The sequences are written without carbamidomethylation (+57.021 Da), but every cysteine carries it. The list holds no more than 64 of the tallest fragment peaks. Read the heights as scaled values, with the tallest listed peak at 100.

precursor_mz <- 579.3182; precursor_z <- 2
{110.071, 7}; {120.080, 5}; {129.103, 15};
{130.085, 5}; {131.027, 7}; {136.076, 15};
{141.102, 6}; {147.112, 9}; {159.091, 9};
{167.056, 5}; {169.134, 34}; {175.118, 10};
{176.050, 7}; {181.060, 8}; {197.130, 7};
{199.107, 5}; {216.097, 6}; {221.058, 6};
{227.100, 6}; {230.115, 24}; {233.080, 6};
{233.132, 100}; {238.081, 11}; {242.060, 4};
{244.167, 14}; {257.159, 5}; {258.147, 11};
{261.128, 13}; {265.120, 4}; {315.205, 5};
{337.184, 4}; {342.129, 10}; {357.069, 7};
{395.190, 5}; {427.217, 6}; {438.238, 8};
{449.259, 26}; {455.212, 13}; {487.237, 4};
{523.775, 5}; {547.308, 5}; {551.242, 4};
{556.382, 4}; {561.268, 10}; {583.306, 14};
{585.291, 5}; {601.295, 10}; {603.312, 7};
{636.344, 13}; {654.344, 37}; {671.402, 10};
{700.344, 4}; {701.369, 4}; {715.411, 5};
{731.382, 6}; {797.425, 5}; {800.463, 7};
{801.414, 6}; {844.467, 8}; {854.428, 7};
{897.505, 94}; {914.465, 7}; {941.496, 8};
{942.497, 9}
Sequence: M[Oxidation]LPEDLKAPK (99%)
Molecular formula: C51H88N12O16S
Monoisotopic mass: 1156.6162 Da
Precursor error: +4.9 ppm
Intensity explained: 52%
Observed mass: 1156.622 Da
Order taken from the database: M1-L2, L6-K7
Annotated peaks: 129.103 = y1-H2O | 130.085 = y1-NH3 | 147.112 = y1 | 197.130 = b2-CH4SO | 233.132 = a2 | 244.167 = y2 | 261.128 = b2 | 315.205 = y3 | 342.129 = int(PED) | 449.259 = y8²⁺ | 455.212 = int(LPED) | 556.382 = y5 | 583.306 = int(PEDLK) | 654.344 = int(PEDLKA) | 671.402 = y6 | 800.463 = y7 | 897.505 = y8 | 914.465 = b8

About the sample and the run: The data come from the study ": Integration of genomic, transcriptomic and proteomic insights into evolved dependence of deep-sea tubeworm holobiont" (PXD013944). Metaproteomic profiling of the symbiont-bearing trophosome of a methane-seep tubeworm, integrated with symbiont genome and holobiont transcriptome data, to study host-symbiont interdependence. Trophosome tissue from three individuals served as replicates; there are no experimental treatment groups. Sample conditions: organism: Paraescarpia echinospica with endosymbiont; material: trophosome; setting: deep-sea cold seep. The protease here was trypsin. Mass spectrometer used: LTQ Orbitrap.